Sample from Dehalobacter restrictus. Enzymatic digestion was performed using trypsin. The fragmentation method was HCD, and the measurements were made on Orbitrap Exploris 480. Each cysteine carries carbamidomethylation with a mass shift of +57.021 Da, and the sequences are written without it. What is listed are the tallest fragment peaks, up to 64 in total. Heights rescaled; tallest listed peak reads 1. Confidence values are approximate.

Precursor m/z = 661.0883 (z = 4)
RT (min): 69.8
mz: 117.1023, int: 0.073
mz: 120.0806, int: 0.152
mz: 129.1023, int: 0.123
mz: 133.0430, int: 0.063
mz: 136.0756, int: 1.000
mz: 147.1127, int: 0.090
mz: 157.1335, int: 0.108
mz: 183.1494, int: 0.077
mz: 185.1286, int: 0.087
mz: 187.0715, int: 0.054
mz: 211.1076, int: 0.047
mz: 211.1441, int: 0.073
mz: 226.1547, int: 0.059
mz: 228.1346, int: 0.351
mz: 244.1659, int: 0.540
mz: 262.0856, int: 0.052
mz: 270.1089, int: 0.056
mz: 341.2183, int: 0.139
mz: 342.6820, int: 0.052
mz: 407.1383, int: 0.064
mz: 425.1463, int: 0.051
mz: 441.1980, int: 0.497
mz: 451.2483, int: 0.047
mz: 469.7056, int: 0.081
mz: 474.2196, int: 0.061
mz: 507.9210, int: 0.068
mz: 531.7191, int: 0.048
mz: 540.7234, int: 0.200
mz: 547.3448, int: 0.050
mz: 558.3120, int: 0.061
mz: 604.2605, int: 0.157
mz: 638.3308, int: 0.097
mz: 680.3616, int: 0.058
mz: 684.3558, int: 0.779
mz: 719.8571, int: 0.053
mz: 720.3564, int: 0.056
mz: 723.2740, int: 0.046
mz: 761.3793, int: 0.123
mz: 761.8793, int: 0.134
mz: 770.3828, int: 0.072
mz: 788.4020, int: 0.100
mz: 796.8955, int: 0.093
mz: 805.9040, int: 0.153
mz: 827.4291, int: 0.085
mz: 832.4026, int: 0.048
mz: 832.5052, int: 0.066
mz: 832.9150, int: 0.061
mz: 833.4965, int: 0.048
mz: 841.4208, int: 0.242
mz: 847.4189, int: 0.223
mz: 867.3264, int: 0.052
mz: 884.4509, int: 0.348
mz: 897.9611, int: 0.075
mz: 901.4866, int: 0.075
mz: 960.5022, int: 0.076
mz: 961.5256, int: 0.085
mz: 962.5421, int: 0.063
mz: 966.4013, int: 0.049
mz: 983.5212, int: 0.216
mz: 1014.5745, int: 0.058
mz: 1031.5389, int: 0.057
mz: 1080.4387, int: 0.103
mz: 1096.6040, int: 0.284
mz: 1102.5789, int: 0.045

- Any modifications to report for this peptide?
  Negative.

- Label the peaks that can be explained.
  immonium Y 136.0756, y6 684.3558, y2 244.1659, internal PIDD 441.1980, b15 2+ 841.4208, y7 847.4189, b14 2+ 805.9040, immonium F 120.0806, b13-NH3 2+ 761.8793, b13-H2O 2+ 761.3793, y1-H2O 129.1023, internal AL-CO 157.1335, b7 788.4020, b11 2+ 638.3308, b14-H2O 2+ 796.8955, y1 147.1127, internal AL 185.1286, internal PI-CO 183.1494, y8 960.5022, b8 901.4866, b16 2+ 897.9611, internal PI 211.1441, b13 2+ 770.3828, internal TCY-H2O 407.1383, immonium C(cam) 133.0430, y4 474.2196, b15-NH3 2+ 832.9150, b10 2+ 558.3120, y2-H2O 226.1547, b9 1014.5745, y9 1031.5389, b12 2+ isotope 720.3564, b12 2+ 719.8571, y6 2+ 342.6820, internal TC 262.0856, internal TCY 425.1463, b8 2+ 451.2483, y10 1102.5789

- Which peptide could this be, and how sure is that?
  KRPGFSDILTCYTAALYPIDDPK (very strong)

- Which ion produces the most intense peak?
  Peak m/z 136.0756 -> immonium Y: the immonium ion of tyrosine.

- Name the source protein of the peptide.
  Amidohydrolase family protein (GQ588_06805, A0A857DLQ2), residues 34 to 56.

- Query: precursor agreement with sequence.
  The calculated m/z equals 661.0887; accordingly, the error equals -0.6 ppm.